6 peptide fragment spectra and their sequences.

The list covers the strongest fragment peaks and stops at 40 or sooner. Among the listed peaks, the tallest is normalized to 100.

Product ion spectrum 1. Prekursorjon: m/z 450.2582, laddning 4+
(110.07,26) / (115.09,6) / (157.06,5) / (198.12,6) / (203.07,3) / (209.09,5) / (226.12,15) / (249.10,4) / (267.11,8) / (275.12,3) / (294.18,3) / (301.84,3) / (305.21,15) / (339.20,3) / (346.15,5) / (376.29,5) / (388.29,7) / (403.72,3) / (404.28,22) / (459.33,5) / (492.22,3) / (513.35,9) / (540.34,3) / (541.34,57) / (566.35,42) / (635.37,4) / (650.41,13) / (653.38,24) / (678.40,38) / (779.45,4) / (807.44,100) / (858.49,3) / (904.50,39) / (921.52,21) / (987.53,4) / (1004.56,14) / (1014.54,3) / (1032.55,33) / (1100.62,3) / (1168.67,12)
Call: [TMTpro]-VHHEPQLSDK[TMTpro] - confident, 99%
Molecular formula: C67[13C]14H130N18[15N]4O23; Calculated mass: 1797.0030 Da; Precursor error: +0.4 ppm; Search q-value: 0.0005
Fragment assignments: 110.07 is H immonium, 198.12 is internal PQ-CO, 203.07 is internal SD, 226.12 is internal PQ, 249.10 is internal HE-H2O, 267.11 is internal HE, 275.12 is internal HH, 305.21 is intact tag, 339.20 is internal PQL, 376.29 is a1, 404.28 is b1, 492.22 is internal HEPQ, 513.35 is a2, 541.34 is b2, 566.35 is y2, 635.37 is y3-H2O, 650.41 is a3, 653.38 is y3, 678.40 is b3, 779.45 is a4, 807.44 is b4, 904.50 is b5, 1004.56 is a6, 1014.54 is b6-H2O, 1032.55 is b6

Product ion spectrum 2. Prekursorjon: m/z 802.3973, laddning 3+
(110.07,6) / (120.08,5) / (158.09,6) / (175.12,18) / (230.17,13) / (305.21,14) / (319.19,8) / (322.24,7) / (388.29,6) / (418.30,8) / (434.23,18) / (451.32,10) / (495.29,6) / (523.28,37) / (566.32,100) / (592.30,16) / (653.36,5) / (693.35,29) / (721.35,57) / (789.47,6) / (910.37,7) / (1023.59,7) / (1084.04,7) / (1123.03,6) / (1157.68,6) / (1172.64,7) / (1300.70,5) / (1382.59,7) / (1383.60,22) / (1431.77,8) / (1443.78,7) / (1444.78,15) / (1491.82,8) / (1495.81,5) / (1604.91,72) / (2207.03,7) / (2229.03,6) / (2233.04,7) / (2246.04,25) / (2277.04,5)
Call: [+304.2071]-YGQTLRPIC[+45.9877]LPC[+45.9877]TEGTTR - probable, 90%
Fragment assignments: 158.09 is y1-NH3, 175.12 is y1, 305.21 is intact tag, 434.23 is y4, 653.36 is b3, 910.37 is y8, 1023.59 is b6, 1382.59 is y12, 1495.81 is b10

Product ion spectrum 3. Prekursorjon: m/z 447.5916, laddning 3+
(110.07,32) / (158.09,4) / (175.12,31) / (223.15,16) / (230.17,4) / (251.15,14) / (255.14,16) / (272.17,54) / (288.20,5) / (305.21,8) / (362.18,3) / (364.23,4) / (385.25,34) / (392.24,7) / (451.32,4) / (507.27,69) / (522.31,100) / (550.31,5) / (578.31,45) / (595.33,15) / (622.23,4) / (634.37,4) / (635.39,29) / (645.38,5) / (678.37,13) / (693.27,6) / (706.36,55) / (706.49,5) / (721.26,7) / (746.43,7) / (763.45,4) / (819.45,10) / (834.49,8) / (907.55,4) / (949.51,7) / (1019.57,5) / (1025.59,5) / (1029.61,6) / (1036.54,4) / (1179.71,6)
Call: [TMTpro]-SDAQIHIPR - confident, 99%
Molecular formula: C52[13C]7H98N16[15N]2O17; Calculated mass: 1339.7533 Da; Precursor error: -0.2 ppm; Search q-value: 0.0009
Fragment assignments: 110.07 is H immonium, 158.09 is y1-NH3, 175.12 is y1, 223.15 is internal IH-CO, 251.15 is internal IH, 255.14 is y2-NH3, 272.17 is y2, 305.21 is intact tag, 364.23 is internal IHI, 385.25 is y3, 392.24 is b1, 507.27 is b2, 522.31 is y4, 550.31 is a3, 578.31 is b3, 635.39 is y5, 678.37 is a4, 706.36 is b4, 746.43 is y6-NH3, 763.45 is y6, 819.45 is b5, 834.49 is y7, 949.51 is y8

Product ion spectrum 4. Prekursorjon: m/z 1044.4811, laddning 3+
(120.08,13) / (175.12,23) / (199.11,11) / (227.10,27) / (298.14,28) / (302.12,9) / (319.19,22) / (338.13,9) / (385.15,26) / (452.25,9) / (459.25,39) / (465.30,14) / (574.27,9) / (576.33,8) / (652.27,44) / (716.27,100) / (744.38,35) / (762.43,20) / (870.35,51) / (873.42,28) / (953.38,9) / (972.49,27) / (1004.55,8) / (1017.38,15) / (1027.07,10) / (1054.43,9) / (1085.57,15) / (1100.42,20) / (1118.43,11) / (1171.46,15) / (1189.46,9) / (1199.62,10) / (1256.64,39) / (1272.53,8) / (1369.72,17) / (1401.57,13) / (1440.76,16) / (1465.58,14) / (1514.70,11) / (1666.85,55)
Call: [+304.2071]-M[+15.9949]C[+45.9877]DPGM[+15.9949]TAFEPEALGNLVEGLDFHR - probable, 90%
Fragment assignments: 120.08 is F immonium, 175.12 is y1, 199.11 is internal EP-CO, 227.10 is internal EP, 298.14 is internal PEA, 302.12 is internal PGM[+15.9949], 452.25 is b1, 459.25 is y3, 574.27 is y4, 652.27 is b3-CH4SO, 716.27 is b3, 744.38 is y6, 870.35 is b5, 873.42 is y7, 953.38 is b6-CH4SO, 972.49 is y8, 1017.38 is b6, 1054.43 is b7-CH4SO, 1085.57 is y9, 1100.42 is b7-H2O, 1118.43 is b7, 1171.46 is b8-H2O, 1189.46 is b8, 1199.62 is y10, 1256.64 is y11, 1272.53 is b9-CH4SO, 1369.72 is y12, 1401.57 is b10-CH4SO, 1440.76 is y13, 1465.58 is b10, 1666.85 is y15

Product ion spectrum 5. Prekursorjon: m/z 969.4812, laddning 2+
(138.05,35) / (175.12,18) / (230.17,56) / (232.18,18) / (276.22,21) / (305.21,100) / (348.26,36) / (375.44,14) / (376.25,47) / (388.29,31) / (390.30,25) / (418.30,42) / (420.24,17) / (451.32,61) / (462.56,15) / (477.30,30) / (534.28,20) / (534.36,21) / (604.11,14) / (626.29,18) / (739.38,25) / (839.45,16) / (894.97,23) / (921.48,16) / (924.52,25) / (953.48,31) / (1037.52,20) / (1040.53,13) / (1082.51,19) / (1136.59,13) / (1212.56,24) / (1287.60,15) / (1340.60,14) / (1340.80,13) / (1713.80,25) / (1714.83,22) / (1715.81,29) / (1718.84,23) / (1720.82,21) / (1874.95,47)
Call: [+304.2071]-ATC[+45.9877]LVDEEEM[+15.9949]K[+304.2071] - probable, 90%
Fragment assignments: 305.21 is intact tag, 348.26 is a1, 376.25 is b1, 451.32 is y1, 477.30 is b2, 534.36 is y2-CH4SO, 626.29 is b3, 739.38 is b4, 921.48 is y5-CH4SO, 953.48 is b6, 1082.51 is b7, 1340.60 is b9

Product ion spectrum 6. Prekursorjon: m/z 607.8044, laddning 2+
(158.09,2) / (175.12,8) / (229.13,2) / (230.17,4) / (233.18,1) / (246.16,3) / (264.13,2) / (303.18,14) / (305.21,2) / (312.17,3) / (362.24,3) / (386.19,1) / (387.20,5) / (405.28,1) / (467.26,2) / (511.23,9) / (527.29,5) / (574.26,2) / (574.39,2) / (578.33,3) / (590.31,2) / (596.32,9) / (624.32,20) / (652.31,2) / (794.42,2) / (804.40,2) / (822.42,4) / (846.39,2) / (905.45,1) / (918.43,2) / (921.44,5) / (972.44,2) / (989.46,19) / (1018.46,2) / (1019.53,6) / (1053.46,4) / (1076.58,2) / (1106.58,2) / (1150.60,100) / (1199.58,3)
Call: [+304.2071]-GC[+45.9877]IPTM[+15.9949]AR - probable, 90%
Fragment assignments: 158.09 is y1-NH3, 175.12 is y1, 229.13 is y2-NH3, 246.16 is y2, 305.21 is intact tag, 362.24 is b1, 511.23 is b2, 527.29 is y5-CH4SO, 574.26 is y5-NH3, 596.32 is a3, 624.32 is b3, 794.42 is a5, 804.40 is b5-H2O, 822.42 is b5, 905.45 is b6-CH4SO

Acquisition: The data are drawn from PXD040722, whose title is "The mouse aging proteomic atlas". Source organism: Mus musculus. Proteolysis was carried out with trypsin. Instrument | Orbitrap Fusion Lumos.